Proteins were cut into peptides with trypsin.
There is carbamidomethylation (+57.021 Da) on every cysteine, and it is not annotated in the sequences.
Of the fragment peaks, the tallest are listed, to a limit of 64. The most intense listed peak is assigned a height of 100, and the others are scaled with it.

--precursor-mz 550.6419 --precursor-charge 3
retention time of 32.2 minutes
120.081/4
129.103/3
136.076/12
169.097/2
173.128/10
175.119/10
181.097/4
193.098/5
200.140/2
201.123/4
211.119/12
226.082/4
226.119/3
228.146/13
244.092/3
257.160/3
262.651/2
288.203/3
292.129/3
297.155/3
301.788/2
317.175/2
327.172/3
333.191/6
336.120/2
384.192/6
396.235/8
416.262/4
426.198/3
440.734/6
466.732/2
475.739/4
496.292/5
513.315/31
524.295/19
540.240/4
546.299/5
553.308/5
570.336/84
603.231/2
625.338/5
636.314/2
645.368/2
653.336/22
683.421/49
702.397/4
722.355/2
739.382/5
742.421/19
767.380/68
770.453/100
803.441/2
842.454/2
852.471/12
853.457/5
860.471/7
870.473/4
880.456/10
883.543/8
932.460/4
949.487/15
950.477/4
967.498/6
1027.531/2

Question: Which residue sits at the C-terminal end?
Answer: R, arginine.

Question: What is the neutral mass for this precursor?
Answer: Taking the proton mass 1.00728 off the m/z and then multiplying by 3 gives 1648.904 Da.

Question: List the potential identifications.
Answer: ARPAQENISLGPQIR
How sure: 0.99

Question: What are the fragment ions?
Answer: y7 = 770.453 | y5 = 570.336 | b7 = 767.380 | y6 = 683.421 | y4 = 513.315 | b6 = 653.336 | b5 = 524.295 | b9-H2O = 949.487 | b2 = 228.146 | a8 = 852.471 | b2-NH3 = 211.119 | IS-CO internal = 173.128 | y1 = 175.119 | b8 = 880.456 | y8 = 883.543 | b4 = 396.235 | b8 2+ = 440.734 | b9 = 967.498 | b7 2+ = 384.192 | a7 = 739.382 | a6 = 625.338 | y5-NH3 = 553.308 | y4-NH3 = 496.292 | b9-NH3 2+ = 475.739 | y3 = 416.262 | PAQEN internal = 540.240 | EN-H2O internal = 226.082 | b9-NH3 = 950.477 | IS internal = 201.123 | PAQE internal = 426.198 | EN internal = 244.092 | PQ internal = 226.119 | PAQ internal = 297.155 | b6 2+ = 327.172 | y2 = 288.203 | y4 2+ = 257.160 | PA internal = 169.097 | b5 2+ = 262.651 | b6-NH3 = 636.314

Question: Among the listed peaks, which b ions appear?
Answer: b2, b4, b5, b6, b7, b8 and b9.